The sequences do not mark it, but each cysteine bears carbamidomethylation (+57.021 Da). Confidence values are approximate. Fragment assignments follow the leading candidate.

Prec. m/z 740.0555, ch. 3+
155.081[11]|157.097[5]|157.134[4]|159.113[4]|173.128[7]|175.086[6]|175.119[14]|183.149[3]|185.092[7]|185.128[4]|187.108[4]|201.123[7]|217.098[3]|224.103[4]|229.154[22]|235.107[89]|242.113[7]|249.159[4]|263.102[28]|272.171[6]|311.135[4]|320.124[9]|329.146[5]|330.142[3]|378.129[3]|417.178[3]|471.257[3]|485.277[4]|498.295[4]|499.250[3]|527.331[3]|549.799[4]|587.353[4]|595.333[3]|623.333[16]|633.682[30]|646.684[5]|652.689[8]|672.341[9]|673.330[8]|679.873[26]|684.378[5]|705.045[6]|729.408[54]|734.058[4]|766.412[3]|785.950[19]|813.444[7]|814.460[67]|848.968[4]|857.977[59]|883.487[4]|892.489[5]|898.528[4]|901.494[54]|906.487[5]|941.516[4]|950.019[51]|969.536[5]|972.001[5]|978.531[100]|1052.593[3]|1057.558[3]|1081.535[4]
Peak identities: y1 +R (175.119), y5 (587.353), y7 +PE (813.444), y8(2+) +R (485.277), y9(2+) +E (549.799), y10(2+) +F (623.333), y11(2+) +L (679.873), y12(2+) +V (729.408), y13(2+) +I (785.950), y14(2+) +G (814.460), y15(2+) +S (857.977), y16(2+) +S (901.494), y17(2+) +P (950.019), y17(3+) (633.682), y18(2+) +G (978.531), y18(3+) (652.689), b2 +DF (263.102), b3 +G (320.124), b4 +P (417.178), y15-H2O(2+) (848.968), y16-H2O(2+) (892.489), a2 (235.107), GP internal (155.081), PS-CO internal (157.097), AL-CO internal (157.134), PS internal (185.092), AL internal (185.128), GPS-H2O internal (224.103), GPS internal (242.113), GPSS internal (329.146)
Proposed peptides:
  DFGPSSGIVLFERPEALVER, probability 0.99
PTMs: none
Formula: C100H156N26O31
Matched intensity: 81%
Backbone bonds with an ion: 14 of 19
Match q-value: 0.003
Order taken from the database: D1-F2, P14-E15, A16-E19

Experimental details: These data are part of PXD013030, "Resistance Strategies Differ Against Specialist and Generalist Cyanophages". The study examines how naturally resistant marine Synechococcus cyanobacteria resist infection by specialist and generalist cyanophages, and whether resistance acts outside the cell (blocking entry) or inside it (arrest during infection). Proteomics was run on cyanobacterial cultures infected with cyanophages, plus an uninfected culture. Recorded for this sample: organism: Synechococcus; treatment: cyanophage infection. The digest was prepared with trypsin. These are HCD spectra acquired on Q Exactive.